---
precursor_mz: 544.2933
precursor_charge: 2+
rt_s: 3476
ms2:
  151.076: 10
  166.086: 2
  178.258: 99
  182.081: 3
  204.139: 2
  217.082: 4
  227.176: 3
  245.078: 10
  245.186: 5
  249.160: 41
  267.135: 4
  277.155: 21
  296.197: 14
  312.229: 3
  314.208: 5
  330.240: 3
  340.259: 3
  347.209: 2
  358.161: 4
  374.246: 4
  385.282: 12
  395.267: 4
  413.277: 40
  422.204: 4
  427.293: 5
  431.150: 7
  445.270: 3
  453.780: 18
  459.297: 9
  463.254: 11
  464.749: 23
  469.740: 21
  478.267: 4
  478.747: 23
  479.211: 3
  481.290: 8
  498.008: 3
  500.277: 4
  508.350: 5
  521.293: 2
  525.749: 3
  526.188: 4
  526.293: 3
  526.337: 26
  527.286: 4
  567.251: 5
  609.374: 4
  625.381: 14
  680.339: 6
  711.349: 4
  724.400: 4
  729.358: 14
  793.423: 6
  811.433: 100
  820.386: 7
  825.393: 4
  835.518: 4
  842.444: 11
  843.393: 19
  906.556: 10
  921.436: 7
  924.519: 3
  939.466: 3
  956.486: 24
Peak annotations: 245.186 (y2), 609.374 (y5), 724.400 (y6), 811.433 (y7), 924.519 (y8), 277.155 (b2), 479.211 (b4), 422.204 (b7^2), 956.486 (b8), 478.747 (b8^2), 227.176 (y2-H2O), 340.259 (y3-H2O), 793.423 (y7-H2O), 825.393 (b7-H2O), 939.466 (b8-NH3), 469.740 (b8-H2O^2), 249.160 (a2)
Proposed sequence: YLSDNHILI (confidence 99%)
Share of listed intensity explained: 37%
Bond coverage: 6 of 8
Species: Homo sapiens
Observed mass: 1086.572 Da
Order not fixed by the main ion series: N5-I7

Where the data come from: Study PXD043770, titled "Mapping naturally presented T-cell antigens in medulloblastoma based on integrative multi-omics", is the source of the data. The sample was taken from Homo sapiens. Sample details: material: brain tumor tissue; clinical group: medulloblastoma; extract: HLA class I immunoprecipitation (W6/32). Protease treatment was omitted before the peptides were measured. Which instrument and fragmentation? Orbitrap Fusion Lumos and CID.